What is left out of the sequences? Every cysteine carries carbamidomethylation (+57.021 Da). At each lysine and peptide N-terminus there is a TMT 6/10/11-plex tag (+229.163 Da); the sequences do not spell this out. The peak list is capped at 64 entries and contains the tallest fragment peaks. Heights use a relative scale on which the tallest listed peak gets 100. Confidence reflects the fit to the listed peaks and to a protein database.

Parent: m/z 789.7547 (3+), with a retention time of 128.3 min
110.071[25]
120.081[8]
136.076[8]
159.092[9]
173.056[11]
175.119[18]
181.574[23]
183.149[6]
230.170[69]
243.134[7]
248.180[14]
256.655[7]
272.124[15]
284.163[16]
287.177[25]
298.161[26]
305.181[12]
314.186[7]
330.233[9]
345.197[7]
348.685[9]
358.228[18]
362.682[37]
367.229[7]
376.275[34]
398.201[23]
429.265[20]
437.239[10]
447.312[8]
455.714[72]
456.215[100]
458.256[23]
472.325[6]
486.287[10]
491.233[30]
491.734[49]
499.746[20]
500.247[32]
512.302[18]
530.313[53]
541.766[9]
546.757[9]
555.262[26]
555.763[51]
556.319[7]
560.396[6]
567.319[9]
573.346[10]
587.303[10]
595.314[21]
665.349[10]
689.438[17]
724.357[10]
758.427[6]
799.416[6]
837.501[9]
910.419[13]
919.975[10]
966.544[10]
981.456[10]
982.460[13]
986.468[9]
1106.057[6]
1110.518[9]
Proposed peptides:
1. QATPPIELDAVWEDIRER: 0.90
Elemental formula: C102[13C]4H168N27[15N]O33
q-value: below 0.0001
From protein: Pre-mRNA-processing factor 40 homolog A (Prpf40a, Q9R1C7)
Taxon: Mus musculus
Neutral mass: 2366.242 Da
Ions assigned:
175.12 y1
573.35 y4
287.18 y4^2
587.30 y9^2
358.23 b1
429.27 b2
530.31 b3
837.50 b6
966.54 b7
556.32 y4-NH3
986.47 y7-NH3
512.30 b3-H2O
330.23 a1
159.09 immonium W
230.17 intact tag

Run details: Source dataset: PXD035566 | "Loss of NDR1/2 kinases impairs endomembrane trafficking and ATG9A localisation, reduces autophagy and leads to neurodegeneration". Sample organism: Mus musculus. The sample: strain: C57BL/6J background; material: hippocampus; time: postnatal day 20; extract: total proteome (phospho-enrichment flow-through), high-pH reversed-phase fraction; tmt mix: 5 control and 5 Ndr1/2 double knockout hippocampi; fraction: high-pH fraction 4. Peptides were produced with trypsin as the protease. Acquisition details: instrument Orbitrap Eclipse, fragmentation HCD.